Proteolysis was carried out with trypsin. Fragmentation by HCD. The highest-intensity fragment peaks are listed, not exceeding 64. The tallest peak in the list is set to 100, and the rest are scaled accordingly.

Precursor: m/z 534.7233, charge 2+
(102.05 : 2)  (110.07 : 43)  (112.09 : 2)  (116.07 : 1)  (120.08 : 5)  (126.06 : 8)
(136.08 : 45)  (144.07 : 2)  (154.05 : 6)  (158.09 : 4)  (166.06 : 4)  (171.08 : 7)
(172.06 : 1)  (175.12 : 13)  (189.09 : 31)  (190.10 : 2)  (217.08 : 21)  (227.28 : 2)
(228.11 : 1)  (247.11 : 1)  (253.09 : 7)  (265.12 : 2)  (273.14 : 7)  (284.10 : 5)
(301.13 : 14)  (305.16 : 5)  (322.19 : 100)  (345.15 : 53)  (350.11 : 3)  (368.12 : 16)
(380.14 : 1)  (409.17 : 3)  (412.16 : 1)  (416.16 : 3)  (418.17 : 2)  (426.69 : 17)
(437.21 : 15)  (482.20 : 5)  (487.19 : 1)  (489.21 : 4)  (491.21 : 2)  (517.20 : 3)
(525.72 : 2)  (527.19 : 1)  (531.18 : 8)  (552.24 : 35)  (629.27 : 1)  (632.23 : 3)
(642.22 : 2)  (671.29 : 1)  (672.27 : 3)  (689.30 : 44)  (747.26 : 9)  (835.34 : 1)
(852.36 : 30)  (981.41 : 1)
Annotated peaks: 175.12: y1 | 322.19: y2 | 437.21: y3 | 552.24: y4 | 689.30: y5 | 345.15: y5(2+) | 852.36: y6 | 426.69: y6(2+) | 981.41: y7 | 491.21: y7(2+) | 217.08: b2 | 380.14: b3 | 517.20: b4 | 632.23: b5 | 747.26: b6 | 158.09: y1-NH3 | 305.16: y2-NH3 | 671.29: y5-H2O | 672.27: y5-NH3 | 835.34: y6-NH3 | 418.17: y6-NH3(2+) | 482.20: y7-H2O(2+) | 189.09: a2 | 489.21: a4 | 525.72: precursor-H2O(2+) | 253.09: internal-HD | 273.14: internal-YH-CO | 301.13: internal-YH | 368.12: internal-HDD | 416.16: internal-YHD | 531.18: internal-YHDD | 102.05: E immonium | 110.07: H immonium | 112.09: R-NH3 immonium | 120.08: F immonium | 136.08: Y immonium
Possible identities:
1) SEYHDDFR	secure
Mods: none
Elemental formula: C46H61N13O17
Calculated monoisotopic mass: 1067.4308 Da
Matched intensity: 91%
Cleavages seen: 7 of 7
Precursor neutral mass: 1067.432 Da